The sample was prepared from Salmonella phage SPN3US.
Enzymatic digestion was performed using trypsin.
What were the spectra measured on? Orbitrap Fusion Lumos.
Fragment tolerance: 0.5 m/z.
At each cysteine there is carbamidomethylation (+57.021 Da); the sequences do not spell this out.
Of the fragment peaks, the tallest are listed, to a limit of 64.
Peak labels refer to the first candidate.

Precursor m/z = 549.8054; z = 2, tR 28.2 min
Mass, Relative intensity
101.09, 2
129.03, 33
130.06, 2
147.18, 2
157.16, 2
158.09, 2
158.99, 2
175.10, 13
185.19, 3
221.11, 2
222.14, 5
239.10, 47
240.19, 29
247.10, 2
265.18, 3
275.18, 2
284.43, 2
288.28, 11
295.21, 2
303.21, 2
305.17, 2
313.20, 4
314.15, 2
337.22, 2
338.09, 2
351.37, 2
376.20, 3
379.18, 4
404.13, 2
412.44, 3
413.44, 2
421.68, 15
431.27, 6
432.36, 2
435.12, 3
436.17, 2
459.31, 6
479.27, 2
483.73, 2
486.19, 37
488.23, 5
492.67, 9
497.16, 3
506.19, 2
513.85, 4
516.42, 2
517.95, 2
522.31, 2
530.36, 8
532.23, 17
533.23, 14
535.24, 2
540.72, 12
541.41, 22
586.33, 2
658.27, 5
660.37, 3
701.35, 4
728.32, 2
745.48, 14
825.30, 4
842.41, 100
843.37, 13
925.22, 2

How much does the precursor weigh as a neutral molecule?
Mass (neutral) 1097.596 Da, computed as (m/z − 1.00728) × 2.

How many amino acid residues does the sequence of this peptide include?
Length: 9 residues.

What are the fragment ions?
101.09 -> a1, 157.16 -> y1-H2O, 175.10 -> y1, 239.10 -> b2-H2O, 303.21 -> y2, 337.22 -> b3-NH3, 421.68 -> y7++, 431.27 -> y3, 432.36 -> y3 13C, 486.19 -> y8++, 530.36 -> y4, 540.72 -> prec-H2O++, 658.27 -> y5, 745.48 -> y6, 842.41 -> y7, 843.37 -> y7 13C

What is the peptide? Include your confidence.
{"QKPSQVQQR": "99%"}

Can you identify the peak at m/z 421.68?
You are looking at y7++ at m/z 421.68, which corresponds to the last 7 residues (PSQVQQR), charge 2+.

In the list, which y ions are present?
y1, y2, y3, y4, y5, y6, y7 and y8.

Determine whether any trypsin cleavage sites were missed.
It has none.